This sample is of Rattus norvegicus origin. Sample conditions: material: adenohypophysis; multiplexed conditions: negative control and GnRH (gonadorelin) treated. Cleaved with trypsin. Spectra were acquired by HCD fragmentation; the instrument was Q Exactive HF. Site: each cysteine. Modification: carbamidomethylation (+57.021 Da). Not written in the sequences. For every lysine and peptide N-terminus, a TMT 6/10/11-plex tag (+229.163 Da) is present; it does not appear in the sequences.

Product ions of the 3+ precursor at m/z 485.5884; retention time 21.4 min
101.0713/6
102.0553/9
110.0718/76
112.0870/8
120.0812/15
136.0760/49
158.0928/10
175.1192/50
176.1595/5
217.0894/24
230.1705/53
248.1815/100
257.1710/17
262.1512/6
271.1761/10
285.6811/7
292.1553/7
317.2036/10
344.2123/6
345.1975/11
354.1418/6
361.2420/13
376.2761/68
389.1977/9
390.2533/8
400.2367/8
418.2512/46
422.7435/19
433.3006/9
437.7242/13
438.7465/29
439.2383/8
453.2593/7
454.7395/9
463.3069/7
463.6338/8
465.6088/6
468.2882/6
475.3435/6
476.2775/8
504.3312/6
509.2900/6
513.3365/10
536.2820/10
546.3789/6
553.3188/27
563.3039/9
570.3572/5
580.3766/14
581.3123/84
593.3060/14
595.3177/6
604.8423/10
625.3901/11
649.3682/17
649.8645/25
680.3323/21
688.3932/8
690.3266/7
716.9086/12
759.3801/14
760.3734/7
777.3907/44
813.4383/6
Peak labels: imm(R-17) (112.0870), imm(Y) (136.0760), y1-17 (158.0928), y1 (175.1192), intact tag (230.1705), y8(3+) (292.1553), b1 (317.2036), y7(2+) (389.1977), a2 (390.2533), b2-18 (400.2367), b2 (418.2512), y8(2+) (437.7242), y3 (439.2383), y4 (536.2820), a3 (553.3188), b3-18 (563.3039), b3 (581.3123), y5 (593.3060), y6 (680.3323), y7-18 (759.3801), y7-17 (760.3734), y7 (777.3907)
Candidate: STYPPSGPTYR
Confidence: high
Modified residues: only the fixed ones
Theoretical neutral mass: 1453.7404 Da
Backbone bonds with an ion: 9 of 10
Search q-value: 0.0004
From protein: Acid ceramidase (Asah1, Q6P7S1)
Location: 33-43
Species: Rattus norvegicus
Neutral mass: 1453.743 Da